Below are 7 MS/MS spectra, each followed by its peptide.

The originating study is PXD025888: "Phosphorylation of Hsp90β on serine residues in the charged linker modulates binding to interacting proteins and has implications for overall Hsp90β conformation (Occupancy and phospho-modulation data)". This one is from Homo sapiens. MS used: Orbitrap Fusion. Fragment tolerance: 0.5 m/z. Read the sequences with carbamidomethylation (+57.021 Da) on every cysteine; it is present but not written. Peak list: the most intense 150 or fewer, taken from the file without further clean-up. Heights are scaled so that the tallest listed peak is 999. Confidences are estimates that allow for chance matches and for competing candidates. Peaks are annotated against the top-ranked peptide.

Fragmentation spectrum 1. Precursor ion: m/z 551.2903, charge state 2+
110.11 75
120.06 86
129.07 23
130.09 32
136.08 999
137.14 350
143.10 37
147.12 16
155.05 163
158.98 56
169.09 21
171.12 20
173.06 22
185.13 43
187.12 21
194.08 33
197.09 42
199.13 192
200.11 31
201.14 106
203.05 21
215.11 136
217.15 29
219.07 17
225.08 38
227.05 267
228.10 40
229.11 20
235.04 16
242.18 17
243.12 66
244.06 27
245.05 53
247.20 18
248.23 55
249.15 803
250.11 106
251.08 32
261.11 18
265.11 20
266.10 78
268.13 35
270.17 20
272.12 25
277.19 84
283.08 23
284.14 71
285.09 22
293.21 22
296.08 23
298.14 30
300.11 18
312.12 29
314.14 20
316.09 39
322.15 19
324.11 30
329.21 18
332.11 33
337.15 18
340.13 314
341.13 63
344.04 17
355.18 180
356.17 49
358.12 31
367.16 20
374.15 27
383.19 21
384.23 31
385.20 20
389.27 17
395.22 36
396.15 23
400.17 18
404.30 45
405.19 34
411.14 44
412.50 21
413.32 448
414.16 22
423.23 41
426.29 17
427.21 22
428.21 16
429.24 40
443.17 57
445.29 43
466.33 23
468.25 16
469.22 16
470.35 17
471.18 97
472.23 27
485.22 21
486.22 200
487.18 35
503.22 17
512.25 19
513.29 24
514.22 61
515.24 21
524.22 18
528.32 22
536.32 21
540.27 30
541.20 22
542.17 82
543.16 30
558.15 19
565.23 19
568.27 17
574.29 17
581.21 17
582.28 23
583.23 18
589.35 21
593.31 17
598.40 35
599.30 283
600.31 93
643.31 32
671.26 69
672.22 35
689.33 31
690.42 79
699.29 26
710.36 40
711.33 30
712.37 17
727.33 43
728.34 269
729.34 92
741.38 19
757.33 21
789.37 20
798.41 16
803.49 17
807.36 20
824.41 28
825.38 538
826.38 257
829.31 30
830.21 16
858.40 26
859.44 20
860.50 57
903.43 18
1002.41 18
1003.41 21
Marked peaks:
y1: 155.05
a2: 249.15
y2-H2O: 266.10
b2: 277.19
y2: 284.14
y3: 355.18
b3: 374.15
y7²⁺: 413.32
b4-H2O: 485.22
y4: 486.22
y4 13C: 487.18
p-H2O²⁺: 542.17
y5-NH3: 582.28
y5: 599.30
y5 13C: 600.31
y6-H2O: 710.36
y6: 728.34
y7-H2O: 807.36
y7: 825.38
y7 13C: 826.38
Best match: YLPELMAEK(+8), probability 99%

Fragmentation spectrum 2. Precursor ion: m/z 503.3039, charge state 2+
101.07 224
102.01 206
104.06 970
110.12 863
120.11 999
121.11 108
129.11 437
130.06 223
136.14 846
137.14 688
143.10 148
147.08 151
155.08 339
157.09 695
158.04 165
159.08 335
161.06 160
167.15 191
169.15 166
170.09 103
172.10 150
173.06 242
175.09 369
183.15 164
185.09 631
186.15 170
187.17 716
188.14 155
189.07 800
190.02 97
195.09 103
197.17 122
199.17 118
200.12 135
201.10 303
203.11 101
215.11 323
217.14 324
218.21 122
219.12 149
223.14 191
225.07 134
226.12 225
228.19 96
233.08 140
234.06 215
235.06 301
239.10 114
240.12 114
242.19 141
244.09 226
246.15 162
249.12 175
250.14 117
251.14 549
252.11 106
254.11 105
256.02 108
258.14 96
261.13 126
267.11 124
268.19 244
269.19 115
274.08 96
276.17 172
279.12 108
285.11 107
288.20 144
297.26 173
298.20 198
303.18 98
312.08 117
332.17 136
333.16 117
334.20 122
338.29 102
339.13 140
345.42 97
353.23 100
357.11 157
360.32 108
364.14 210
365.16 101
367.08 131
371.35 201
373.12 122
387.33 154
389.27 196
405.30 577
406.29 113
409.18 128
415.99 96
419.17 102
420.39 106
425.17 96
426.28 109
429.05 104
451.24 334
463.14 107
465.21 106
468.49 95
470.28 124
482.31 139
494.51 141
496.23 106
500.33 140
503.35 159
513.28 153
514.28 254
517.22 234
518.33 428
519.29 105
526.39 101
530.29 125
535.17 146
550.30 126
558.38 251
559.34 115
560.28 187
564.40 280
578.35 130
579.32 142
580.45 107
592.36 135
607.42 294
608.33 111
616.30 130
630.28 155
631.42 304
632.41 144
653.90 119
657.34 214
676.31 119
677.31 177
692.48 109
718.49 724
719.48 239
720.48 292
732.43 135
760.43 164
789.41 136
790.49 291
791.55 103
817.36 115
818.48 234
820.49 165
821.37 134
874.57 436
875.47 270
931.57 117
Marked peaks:
imm. H: 110.12
y1: 155.08
a2: 161.06
b2: 189.07
y2: 268.19
b3: 288.20
b4-H2O: 357.11
y3: 405.30
y3 13C: 406.29
b5-H2O: 470.28
p-H2O²⁺: 494.51
y4: 518.33
y4 13C: 519.29
y5: 631.42
y5 13C: 632.41
y6: 718.49
y6 13C: 719.48
y8: 874.57
y8 13C: 875.47
Best match: MGVSLIHLK(+8), probability 99%

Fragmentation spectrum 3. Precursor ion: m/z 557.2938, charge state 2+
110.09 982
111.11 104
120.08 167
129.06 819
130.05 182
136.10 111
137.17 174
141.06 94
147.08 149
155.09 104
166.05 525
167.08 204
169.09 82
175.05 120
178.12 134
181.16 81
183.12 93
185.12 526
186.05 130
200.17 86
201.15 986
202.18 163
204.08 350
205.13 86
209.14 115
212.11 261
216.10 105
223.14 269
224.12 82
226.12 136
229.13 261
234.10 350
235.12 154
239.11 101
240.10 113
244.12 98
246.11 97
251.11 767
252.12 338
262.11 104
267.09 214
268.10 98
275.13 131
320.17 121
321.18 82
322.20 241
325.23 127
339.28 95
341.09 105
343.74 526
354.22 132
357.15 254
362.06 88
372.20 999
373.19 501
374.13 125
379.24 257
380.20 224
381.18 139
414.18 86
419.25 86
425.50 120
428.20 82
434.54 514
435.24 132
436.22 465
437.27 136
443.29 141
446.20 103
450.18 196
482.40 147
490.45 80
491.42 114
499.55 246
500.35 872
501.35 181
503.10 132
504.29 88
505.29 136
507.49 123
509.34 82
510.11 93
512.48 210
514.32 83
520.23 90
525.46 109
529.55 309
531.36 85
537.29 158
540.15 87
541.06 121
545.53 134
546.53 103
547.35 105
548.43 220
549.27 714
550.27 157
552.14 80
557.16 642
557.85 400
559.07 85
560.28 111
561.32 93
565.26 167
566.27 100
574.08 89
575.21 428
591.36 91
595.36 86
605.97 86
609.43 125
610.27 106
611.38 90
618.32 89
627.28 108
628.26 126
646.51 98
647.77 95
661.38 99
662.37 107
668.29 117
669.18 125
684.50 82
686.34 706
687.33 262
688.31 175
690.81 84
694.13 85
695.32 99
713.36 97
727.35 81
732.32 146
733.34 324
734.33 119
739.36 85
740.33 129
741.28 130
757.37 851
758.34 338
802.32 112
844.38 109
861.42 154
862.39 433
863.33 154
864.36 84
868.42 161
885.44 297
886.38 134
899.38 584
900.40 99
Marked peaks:
imm. H: 110.09
y1: 185.12
a2: 201.15
b2: 229.13
y2: 322.20
y5²⁺: 343.74
b3: 357.15
b4: 428.20
y3: 436.22
y3 13C: 437.27
p-H2O²⁺: 548.43
y4: 549.27
y4 13C: 550.27
b5: 565.26
y5: 686.34
y5 13C: 687.33
y6: 757.37
y6 13C: 758.34
y7: 885.44
y7 13C: 886.38
Best match: DLQAHINHR(+10), probability 99%

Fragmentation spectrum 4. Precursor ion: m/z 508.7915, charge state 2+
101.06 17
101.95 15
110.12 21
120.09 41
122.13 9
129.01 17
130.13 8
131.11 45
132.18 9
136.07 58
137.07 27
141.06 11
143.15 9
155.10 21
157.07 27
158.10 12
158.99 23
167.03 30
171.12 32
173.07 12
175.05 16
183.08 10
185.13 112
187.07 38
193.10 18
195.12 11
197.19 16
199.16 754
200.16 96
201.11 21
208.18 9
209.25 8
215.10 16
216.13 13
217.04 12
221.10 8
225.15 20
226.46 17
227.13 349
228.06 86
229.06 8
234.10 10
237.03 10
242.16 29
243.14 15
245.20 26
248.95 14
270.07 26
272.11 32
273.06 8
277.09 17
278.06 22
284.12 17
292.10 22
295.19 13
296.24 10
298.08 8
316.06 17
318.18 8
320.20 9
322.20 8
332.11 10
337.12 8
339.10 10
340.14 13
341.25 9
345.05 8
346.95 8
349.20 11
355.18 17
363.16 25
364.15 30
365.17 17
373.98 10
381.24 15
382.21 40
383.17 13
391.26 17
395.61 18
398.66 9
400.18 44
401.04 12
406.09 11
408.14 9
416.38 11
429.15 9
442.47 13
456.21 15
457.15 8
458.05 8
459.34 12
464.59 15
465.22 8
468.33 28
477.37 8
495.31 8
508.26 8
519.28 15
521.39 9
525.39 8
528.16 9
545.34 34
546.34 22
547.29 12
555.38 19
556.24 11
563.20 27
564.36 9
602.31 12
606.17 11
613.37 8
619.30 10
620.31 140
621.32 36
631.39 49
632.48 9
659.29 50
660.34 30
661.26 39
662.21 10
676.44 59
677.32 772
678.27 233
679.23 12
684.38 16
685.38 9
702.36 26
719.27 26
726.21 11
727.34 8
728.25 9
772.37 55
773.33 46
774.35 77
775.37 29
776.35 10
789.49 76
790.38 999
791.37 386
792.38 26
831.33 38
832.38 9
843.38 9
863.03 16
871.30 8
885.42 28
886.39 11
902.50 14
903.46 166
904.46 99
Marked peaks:
imm. Y: 136.07
y1-H2O: 167.03
y1: 185.13
a2: 199.16
b2: 227.13
y2: 272.11
y3-H2O: 382.21
y3-H2O 13C: 383.17
y3: 400.18
y3 13C: 401.04
y4-H2O: 545.34
y4: 563.20
y4 13C: 564.36
y5: 620.31
y5 13C: 621.32
y6-H2O: 659.29
y6: 677.32
y6 13C: 678.27
y7-H2O: 772.37
y7: 790.38
y7 13C: 791.37
y8-H2O: 885.42
y8-H2O 13C: 886.39
y8: 903.46
y8 13C: 904.46
Best match: ILLGGYQSR(+10), probability 99%

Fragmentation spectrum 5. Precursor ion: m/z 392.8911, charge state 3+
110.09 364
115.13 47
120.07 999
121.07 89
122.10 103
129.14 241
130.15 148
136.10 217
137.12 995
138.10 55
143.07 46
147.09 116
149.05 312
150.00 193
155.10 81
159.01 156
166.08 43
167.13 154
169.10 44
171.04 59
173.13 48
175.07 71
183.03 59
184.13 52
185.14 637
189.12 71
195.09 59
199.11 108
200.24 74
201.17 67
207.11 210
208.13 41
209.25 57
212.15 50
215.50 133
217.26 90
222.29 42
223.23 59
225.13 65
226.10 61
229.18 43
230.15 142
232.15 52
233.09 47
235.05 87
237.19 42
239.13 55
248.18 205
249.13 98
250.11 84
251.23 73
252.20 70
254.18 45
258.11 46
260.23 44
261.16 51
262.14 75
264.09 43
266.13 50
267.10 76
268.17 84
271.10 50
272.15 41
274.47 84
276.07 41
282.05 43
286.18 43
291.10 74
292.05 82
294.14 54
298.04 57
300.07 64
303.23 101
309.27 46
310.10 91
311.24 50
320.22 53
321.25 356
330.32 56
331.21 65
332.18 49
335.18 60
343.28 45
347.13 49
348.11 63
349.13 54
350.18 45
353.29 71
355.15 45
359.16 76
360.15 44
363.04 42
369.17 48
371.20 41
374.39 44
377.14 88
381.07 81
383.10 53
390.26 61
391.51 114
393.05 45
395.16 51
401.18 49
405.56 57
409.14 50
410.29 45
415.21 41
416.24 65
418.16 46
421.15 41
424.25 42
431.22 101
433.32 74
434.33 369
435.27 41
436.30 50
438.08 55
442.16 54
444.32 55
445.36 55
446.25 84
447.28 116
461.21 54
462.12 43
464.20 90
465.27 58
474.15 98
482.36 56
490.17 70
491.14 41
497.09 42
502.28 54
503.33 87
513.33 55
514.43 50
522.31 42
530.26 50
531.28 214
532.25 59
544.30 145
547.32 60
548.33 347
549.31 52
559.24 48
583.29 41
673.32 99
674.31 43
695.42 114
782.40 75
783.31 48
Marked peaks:
imm. F: 120.07
y1-H2O: 167.13
y1: 185.14
b2-H2O: 248.18
b2: 266.13
y2-H2O: 303.23
y2: 321.25
b3: 395.16
y3: 434.33
y3 13C: 435.27
b4-H2O: 464.20
y4: 548.33
y4 13C: 549.31
y5: 695.42
Best match: EK(+8)ESFNLK(+8)R(+10), probability 99%

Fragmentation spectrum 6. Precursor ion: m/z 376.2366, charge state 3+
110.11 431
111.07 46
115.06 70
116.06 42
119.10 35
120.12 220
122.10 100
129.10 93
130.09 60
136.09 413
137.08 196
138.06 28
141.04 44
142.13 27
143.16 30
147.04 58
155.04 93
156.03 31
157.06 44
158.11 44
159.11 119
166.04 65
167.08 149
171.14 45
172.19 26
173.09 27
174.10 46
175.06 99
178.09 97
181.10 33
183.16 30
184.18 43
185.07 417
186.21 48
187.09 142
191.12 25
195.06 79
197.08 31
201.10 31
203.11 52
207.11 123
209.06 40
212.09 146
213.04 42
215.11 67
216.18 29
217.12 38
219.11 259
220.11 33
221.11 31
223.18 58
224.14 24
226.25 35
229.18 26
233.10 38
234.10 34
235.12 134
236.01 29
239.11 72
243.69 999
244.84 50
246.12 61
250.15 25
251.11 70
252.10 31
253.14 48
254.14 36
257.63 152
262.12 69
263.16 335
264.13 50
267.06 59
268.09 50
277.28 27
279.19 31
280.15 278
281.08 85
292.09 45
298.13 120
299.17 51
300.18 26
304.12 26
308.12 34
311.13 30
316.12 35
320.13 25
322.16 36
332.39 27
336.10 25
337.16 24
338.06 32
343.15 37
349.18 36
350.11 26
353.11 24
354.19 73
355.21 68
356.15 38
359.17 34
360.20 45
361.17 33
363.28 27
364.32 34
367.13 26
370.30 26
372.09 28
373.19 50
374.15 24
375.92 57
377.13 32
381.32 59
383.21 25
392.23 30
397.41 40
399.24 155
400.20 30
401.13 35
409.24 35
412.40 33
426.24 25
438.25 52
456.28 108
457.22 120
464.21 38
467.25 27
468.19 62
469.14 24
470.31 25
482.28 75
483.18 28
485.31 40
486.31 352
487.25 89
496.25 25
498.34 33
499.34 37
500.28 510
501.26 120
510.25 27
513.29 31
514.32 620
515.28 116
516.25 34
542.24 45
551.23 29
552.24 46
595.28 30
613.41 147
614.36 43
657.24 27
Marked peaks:
imm. H: 110.11
y1-H2O: 167.08
y1: 185.07
b6³⁺: 243.69
b4²⁺: 257.63
b2-NH3: 263.16
b2: 280.15
y2: 298.13
y3: 399.24
y3 13C: 400.20
y4: 500.28
y4 13C: 501.26
b4: 514.32
b4 13C: 515.28
y5: 613.41
y5 13C: 614.36
Best match: IR(+10)PHITTLR(+10), probability 98%

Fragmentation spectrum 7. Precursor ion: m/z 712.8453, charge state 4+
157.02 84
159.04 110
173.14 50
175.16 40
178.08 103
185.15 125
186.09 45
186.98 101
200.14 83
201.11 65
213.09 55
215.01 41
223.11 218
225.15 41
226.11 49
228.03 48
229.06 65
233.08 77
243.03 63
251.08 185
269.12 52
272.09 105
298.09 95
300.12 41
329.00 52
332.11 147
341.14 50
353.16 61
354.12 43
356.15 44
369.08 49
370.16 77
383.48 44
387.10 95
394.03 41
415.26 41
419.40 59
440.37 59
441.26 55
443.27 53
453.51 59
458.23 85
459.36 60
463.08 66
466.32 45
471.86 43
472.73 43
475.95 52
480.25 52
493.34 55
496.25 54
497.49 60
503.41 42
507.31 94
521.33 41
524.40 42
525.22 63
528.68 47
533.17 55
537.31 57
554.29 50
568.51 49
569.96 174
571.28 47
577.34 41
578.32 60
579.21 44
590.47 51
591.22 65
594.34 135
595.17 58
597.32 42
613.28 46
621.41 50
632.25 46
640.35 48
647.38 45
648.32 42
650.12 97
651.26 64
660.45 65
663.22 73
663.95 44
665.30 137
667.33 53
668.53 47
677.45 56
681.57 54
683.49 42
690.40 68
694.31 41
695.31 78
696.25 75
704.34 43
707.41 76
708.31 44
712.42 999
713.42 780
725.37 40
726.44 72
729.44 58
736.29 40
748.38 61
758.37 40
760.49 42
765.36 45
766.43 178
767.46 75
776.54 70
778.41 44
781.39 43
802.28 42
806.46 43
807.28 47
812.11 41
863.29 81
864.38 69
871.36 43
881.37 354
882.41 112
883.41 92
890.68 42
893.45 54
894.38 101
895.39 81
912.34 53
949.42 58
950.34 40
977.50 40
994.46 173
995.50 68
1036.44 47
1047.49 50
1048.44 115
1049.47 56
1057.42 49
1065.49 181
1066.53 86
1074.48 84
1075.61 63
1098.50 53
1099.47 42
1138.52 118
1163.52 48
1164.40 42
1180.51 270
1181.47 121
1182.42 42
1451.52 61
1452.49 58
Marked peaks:
a2: 223.11
b2-H2O: 233.08
b2: 251.08
y2: 269.12
b3-H2O: 332.11
y3-NH3: 353.16
y3: 370.16
y4: 507.31
b9²⁺: 528.68
y5: 594.34
y5 13C: 595.17
b11²⁺: 621.41
y6: 665.30
y14²⁺: 726.44
y7: 766.43
y7 13C: 767.46
y8: 881.37
y8 13C: 882.41
y9: 994.46
y9 13C: 995.50
y10-H2O: 1047.49
y10-NH3: 1048.44
y10-NH3 13C: 1049.47
y10: 1065.49
y10 13C: 1066.53
y11: 1180.51
y11 13C: 1181.47
Best match: YSVLQQHAEANGVDGVDALDTASHTNK(+8), probability 99%